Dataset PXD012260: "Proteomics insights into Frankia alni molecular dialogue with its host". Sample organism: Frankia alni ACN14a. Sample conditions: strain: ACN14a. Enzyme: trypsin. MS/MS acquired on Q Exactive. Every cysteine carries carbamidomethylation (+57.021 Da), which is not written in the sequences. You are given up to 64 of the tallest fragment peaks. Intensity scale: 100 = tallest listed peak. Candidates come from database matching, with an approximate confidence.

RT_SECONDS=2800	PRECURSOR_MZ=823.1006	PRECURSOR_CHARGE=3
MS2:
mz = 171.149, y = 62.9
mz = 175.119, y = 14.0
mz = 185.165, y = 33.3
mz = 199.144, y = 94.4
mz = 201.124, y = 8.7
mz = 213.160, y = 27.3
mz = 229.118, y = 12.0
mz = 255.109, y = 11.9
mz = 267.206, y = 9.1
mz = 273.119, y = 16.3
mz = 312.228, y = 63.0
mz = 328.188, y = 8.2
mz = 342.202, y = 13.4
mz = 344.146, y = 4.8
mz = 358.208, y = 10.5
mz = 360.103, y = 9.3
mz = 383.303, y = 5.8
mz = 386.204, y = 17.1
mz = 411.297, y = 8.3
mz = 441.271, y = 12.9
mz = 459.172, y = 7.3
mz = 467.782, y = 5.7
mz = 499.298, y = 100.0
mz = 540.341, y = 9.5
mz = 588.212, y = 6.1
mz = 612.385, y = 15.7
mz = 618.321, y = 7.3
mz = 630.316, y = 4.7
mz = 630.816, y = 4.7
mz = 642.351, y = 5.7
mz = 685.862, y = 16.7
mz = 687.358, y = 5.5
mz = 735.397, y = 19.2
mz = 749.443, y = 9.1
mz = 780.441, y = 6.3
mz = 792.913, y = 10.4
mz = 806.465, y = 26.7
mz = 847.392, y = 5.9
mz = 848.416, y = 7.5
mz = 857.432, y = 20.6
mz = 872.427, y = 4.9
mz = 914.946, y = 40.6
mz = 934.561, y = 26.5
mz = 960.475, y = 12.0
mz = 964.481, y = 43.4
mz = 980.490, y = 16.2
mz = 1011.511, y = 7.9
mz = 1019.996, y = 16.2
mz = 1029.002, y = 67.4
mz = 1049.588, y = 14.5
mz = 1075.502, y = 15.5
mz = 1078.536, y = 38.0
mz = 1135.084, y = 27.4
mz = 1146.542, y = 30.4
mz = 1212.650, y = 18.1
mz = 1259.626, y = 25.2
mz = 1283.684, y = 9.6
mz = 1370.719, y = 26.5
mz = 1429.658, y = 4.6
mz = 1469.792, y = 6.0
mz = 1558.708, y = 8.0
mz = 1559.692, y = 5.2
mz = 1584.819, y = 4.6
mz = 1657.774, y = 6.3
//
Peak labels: y1 = 175.119, y5 = 499.298, y6 = 612.385, y7 = 749.443, y8 = 806.465, y9 = 934.561, y9 2+ = 467.782, y10 = 1049.588, y11 = 1212.650, y12 = 1283.684, y12 2+ = 642.351, y13 = 1370.719, y13 2+ = 685.862, y14 = 1469.792, y14 2+ = 735.397, y15 = 1584.819, y15 2+ = 792.913, y16 2+ = 857.432, y17 2+ = 914.946, y18 2+ = 964.481, y19 2+ = 1029.002, y20 2+ = 1078.536, y21 2+ = 1135.084, b2 = 199.144, b3 = 312.228, b4 = 411.297, b5 = 540.341, y19-H2O 2+ = 1019.996, b9-H2O = 980.490, a2 = 171.149, a4 = 383.303, internal VL-CO = 185.165, internal VE-CO = 201.124, internal VL = 213.160, internal VE = 229.118, internal VEV = 328.188, internal LVE = 342.202, internal EVD = 344.146, internal DED = 360.103, internal VLVE = 441.271, internal VDED = 459.172
Likeliest peptide: VVLVEVDEDVSAYDKGHIPGAVR - confident
PTMs: none
Monoisotopic mass: 2466.2755 Da
Share of listed intensity explained: 81%
Cleavages seen: 18 of 22
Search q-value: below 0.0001
Organism: Frankia alni